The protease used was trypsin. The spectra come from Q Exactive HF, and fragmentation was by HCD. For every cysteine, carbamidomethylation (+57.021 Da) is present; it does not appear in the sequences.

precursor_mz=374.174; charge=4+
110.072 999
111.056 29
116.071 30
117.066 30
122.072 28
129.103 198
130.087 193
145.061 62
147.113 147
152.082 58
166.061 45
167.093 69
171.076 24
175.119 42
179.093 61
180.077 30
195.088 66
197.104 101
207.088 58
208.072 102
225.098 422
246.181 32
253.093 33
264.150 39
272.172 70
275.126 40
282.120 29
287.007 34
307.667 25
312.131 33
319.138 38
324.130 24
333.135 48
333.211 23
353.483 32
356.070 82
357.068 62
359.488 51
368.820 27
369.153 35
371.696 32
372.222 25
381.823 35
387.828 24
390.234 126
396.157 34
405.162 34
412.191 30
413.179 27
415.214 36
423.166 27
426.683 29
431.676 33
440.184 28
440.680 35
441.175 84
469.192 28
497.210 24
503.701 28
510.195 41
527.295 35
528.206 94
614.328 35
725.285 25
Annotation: 147.113 [y1 +K], 246.181 [y2 +V], 333.211 [y3 +S], 390.234 [y4 +G], 527.295 [y5 +H], 264.150 [y5^2], 614.328 [y6 +S], 307.667 [y6^2], 371.696 [y8^2 +GA], 415.214 [y9^2 +S], 225.098 [b2 +SH], 312.131 [b3 +S], 413.179 [b4 +T], 528.206 [b5 +D], 333.135 [b6^2 +H], 405.162 [b8^2 +SG], 440.680 [b9^2 +A], 368.820 [b11^3 +SH], 387.828 [b12^3 +G], 129.103 [y1-H2O], 130.087 [y1-NH3], 372.222 [y4-H2O], 207.088 [b2-H2O], 510.195 [b5-H2O], 324.130 [b6-H2O^2], 396.157 [b8-H2O^2], 431.676 [b9-H2O^2], 197.104 [a2], 117.066 [SG-CO internal], 145.061 [SG internal], 167.093 [HG-CO internal], 195.088 [HG internal], 253.093 [DH internal], 282.120 [HSG internal], 369.153 [SHGS internal], 441.175 [HSTD internal], 110.072 [imm(H)]
Proposed peptide: SHSTDHSGASHGSVK
Confidence: 0.99
PTMs: none
Chemical formula: C59H92N22O24
Monoisotopic mass: 1492.6655 Da
Cleavages seen: 13 of 14
Residues whose order the peaks leave open: S1-H2